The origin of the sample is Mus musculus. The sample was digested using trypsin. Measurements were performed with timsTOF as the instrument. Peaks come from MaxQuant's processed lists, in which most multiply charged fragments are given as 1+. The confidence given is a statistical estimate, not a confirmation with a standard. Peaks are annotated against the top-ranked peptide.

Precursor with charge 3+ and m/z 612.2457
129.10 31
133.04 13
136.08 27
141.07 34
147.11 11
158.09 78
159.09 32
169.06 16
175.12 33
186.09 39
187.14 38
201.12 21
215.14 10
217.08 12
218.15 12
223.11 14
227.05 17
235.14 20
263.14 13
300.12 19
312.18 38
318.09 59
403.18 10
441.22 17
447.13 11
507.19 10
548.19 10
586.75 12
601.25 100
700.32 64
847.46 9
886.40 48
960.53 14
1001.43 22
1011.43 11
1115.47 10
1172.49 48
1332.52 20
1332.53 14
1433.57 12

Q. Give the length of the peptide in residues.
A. 15 amino acid residues.

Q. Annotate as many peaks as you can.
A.
y1 +R 175.12
y2 +H 312.18
y3 +E 441.22
y4 +C[+57.0215] 601.25
y5 +V 700.32
y6 +W 886.40
y7 +D 1001.43
y8 +N 1115.47
y9 +G 1172.49
y9++ 586.75
y10 +C[+57.0215] 1332.52
y11 +T 1433.57
b2 +NA 186.09
b2-NH3 169.06
a2 158.09
int. DT 217.08
int. C[+57.0215]GND 447.13
imm C(cam) 133.04
imm W 159.09

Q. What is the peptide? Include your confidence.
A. NADTTC[+57.0215]GNDWVC[+57.0215]EHR (99%)